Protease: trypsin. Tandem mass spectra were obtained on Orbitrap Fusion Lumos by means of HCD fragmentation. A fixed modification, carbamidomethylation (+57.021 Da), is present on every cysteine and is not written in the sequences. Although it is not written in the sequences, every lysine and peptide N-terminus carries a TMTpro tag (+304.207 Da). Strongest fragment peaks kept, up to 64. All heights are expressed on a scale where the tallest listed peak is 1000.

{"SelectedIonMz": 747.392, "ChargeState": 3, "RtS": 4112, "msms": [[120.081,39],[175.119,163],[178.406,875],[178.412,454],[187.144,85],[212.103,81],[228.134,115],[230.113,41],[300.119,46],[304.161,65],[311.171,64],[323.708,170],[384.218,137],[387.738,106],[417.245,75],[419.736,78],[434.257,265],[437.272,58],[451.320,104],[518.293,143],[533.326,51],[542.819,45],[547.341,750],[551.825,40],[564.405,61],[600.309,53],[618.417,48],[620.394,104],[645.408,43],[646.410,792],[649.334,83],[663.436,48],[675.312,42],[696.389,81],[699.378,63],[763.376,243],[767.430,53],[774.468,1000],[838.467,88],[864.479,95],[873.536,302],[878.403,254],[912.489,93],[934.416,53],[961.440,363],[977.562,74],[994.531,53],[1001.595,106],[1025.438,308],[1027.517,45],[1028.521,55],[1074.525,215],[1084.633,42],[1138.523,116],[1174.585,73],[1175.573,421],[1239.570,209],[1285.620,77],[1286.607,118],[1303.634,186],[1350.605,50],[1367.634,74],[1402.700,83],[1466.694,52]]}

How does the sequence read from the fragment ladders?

The neutral mass is 2239.154 Da for the 3+ precursor at m/z 747.392.

Start at 19.018 (water plus a proton) and follow the y series from the C-terminus:
y1 175.119: +156.101 = R
y2 304.161: +129.042 = E
y3 417.245: +113.084 = L/I
y4 518.293: +101.048 = T
y5 649.334: +131.041 = M
y6 763.376: +114.042 = N
y7 878.403: +115.027 = D
y8 1025.438: +147.035 = M(+15.99)
y9 1138.523: +113.085 = L/I
y10 1239.570: +101.047 = T
y11 1367.634: +128.064 = Q
y12 1466.694: +99.060 = V
Subtract the last y ion from the whole peptide (MH+): 773.47 = a gap, left open

We read the b series from the N-terminus, starting from a proton (1.007):
b1 434.257: +433.250 = E with the terminal +304.21
b2 547.341: +113.084 = L/I
b3 646.410: +99.069 = V
b4 774.468: +128.058 = Q
b5 873.536: +99.068 = V
b6 1001.595: +128.059 = Q

The match is the peptide ELVQVQTLM[+15.9949]DNMTLER. Its calculated mass is 2239.151 Da. The mass differences alone cannot distinguish L from I.

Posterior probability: 0.99
Peak annotations: 175.119: y1 | 212.103: internal QT-H2O | 228.134: internal VQ | 230.113: internal QT | 304.161: y2 | 417.245: y3 | 434.257: b1 | 518.293: y4 | 547.341: b2 | 618.417: a3 | 646.410: b3 | 649.334: y5 | 675.312: y11-H2O 2+ | 763.376: y6 | 774.468: b4 | 873.536: b5 | 878.403: y7 | 961.440: y8-CH4SO | 1001.595: b6 | 1025.438: y8 | 1074.525: y9-CH4SO | 1084.633: b7-H2O | 1138.523: y9 | 1175.573: y10-CH4SO | 1239.570: y10 | 1303.634: y11-CH4SO | 1350.605: y11-NH3 | 1367.634: y11 | 1402.700: y12-CH4SO | 1466.694: y12